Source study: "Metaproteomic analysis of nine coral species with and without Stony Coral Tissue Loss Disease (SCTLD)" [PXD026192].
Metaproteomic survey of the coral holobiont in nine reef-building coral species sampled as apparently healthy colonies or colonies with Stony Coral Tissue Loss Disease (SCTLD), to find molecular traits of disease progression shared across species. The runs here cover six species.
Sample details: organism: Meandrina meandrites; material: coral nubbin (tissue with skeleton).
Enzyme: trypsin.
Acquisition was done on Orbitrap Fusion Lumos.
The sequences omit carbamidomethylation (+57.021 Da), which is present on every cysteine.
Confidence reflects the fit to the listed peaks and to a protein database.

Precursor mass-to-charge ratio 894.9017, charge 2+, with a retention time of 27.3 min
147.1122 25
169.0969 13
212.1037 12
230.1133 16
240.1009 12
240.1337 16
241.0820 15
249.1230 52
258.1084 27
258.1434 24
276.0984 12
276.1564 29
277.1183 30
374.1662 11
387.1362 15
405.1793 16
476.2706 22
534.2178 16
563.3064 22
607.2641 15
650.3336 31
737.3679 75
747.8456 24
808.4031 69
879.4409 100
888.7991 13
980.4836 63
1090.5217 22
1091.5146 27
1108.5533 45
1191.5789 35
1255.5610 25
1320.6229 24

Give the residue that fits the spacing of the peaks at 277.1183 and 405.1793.
The match is glutamine (Q): gap 128.0610, residue mass 128.0586.

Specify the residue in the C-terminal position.
Lysine (K)

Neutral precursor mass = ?
Result 1787.789 Da; calc: (m/z − 1.00728) × 2.

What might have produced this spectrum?
FEQEM[+15.9949]QTAASSSSLEK (prob. 0.99)

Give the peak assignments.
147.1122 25 y(1)
169.0969 13 unassigned
212.1037 12 int. QT-18
230.1133 16 int. QT
240.1009 12 unassigned
240.1337 16 unassigned
241.0820 15 unassigned
249.1230 52 a(2)
258.1084 27 int. EQ
258.1434 24 y(2)-18
276.0984 12 int. M[+15.9949]Q
276.1564 29 y(2)
277.1183 30 b(2)
374.1662 11 unassigned
387.1362 15 unassigned
405.1793 16 b(3)
476.2706 22 y(4)
534.2178 16 b(4)
563.3064 22 y(5)
607.2641 15 unassigned
650.3336 31 y(6)
737.3679 75 y(7)
747.8456 24 y(14)-18^2
808.4031 69 y(8)
879.4409 100 y(9)
888.7991 13 unassigned
980.4836 63 y(10)
1090.5217 22 y(11)-18
1091.5146 27 y(11)-17
1108.5533 45 y(11)
1191.5789 35 y(12)-64
1255.5610 25 unassigned
1320.6229 24 y(13)-64

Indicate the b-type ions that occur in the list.
b2, b3 and b4.